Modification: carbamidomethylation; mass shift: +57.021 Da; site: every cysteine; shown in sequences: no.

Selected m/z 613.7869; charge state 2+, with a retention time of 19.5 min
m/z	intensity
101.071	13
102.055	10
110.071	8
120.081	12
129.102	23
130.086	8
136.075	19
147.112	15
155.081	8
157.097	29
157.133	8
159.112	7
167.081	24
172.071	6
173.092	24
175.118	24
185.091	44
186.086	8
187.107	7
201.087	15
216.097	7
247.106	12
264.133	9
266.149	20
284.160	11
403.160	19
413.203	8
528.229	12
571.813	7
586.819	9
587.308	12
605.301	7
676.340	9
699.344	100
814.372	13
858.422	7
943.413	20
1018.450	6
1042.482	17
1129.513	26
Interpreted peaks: {"102.055": "Imm-E", "136.075": "Imm-Y", "157.097": "a2", "159.112": "int. SV-CO", "167.081": "b2-H2O", "175.118": "y1", "185.091": "b2", "187.107": "int. SV", "266.149": "b3-H2O", "284.160": "b3", "413.203": "b4", "528.229": "b5", "699.344": "y5", "814.372": "y6", "943.413": "y7", "1042.482": "y8", "1129.513": "y9"}
First choice: PSVEDPYYTR [99%]
Chemical formula: C55H79N13O19; Theoretical neutral mass: 1225.5615 Da; Cleavages seen: 6 of 9; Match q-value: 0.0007; Order not fixed by the main ion series: P6-T9

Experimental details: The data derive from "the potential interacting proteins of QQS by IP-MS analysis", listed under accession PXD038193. Organism: Arabidopsis thaliana. Experimental condition: material: anthers; time: flower stage 12-15; genotype: QQS overexpression (35S:QQS-Flag); extract: anti-FLAG immunoprecipitation. Proteins were cut into peptides with trypsin. These are HCD spectra acquired on LTQ.